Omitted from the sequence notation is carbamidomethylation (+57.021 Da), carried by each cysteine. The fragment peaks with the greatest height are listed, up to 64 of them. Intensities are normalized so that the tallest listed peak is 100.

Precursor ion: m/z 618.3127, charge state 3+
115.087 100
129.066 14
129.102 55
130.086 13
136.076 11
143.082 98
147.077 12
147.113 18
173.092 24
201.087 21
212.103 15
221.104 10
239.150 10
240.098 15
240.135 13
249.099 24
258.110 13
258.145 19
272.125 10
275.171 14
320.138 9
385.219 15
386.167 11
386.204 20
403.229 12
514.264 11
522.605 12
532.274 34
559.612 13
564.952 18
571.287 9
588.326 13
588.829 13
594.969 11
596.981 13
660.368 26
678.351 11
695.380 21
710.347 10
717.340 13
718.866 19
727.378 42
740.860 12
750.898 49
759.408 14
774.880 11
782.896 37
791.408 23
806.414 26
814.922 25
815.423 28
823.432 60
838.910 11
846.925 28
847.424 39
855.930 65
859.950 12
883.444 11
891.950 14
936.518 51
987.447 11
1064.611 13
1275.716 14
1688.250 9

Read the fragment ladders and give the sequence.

From precursor m/z 618.3127 and charge 3+, the neutral mass comes to 1851.916 Da.

y ladder as read from the C-terminus, with water plus a proton (19.018) as the base:
y1 147.113: +128.095 = K
y2 275.171: +128.058 = Q
y3 403.229: +128.058 = Q
y4 532.274: +129.045 = E
y5 660.368: +128.094 = K
y6 823.432: +163.064 = Y
y7 936.518: +113.086 = L/I
y8 1064.611: +128.093 = K
Subtract the last y ion from the whole peptide (MH+): 788.31 = residues left unassigned

We read the b series from the N-terminus, starting from a proton (1.007):
b2 143.082: +142.075 = a gap consistent with A + A
b3 272.125: +129.043 = E

b 272.125 plus y 1064.611 differs from the neutral mass plus two protons by 517.19 = residues left unassigned

These steps get as far as <142.075>E<517.19>KLYKEQQK, leaving the gaps open. Leu and Ile weigh the same, so both are written L.

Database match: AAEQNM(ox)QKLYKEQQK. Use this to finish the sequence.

The gap of 142.075 is AA, calculated 142.074.
The gap of 517.19 is QNM(ox)Q, calculated 517.195.
Calculated mass 1851.915 Da; observed 1851.916 Da.

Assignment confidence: almost certain, 99%
Labelled peaks:
- a2+, 115.087
- b2+, 143.082
- y13++, 855.930
- y6+, 823.432
- y1-H2O+, 129.102
- y7+, 936.518
- y11++, 727.378
- y13-H2O++ M+1, 847.424
- y12-NH3++, 782.896
- y4+, 532.274
- y13-H2O++, 846.925
- y5+, 660.368
- int. AE-CO, 173.092
- y12++, 791.408
- int. AE, 201.087
- y11-CH4SO++, 695.380
- y3-NH3+, 386.204
- y2-NH3+, 258.145
- y11-NH3++, 718.866
- y1+, 147.113
- int. EQ-H2O, 240.098
- y3-H2O+, 385.219
- y12-CH4SO++, 759.408
- y2+, 275.171
- y10-CH4SO+, 1275.716
- y8+, 1064.611
- b12-NH3++, 717.340
- int. EQ, 258.110
- y1-NH3+, 130.086
- p-CH4SO+++, 596.981
- y9-NH3++ M+1, 588.829
- y9-NH3++, 588.326
- y3+, 403.229
- y4-H2O+, 514.264
- int. EQQ, 386.167
- Imm-Y, 136.076
- b3+, 272.125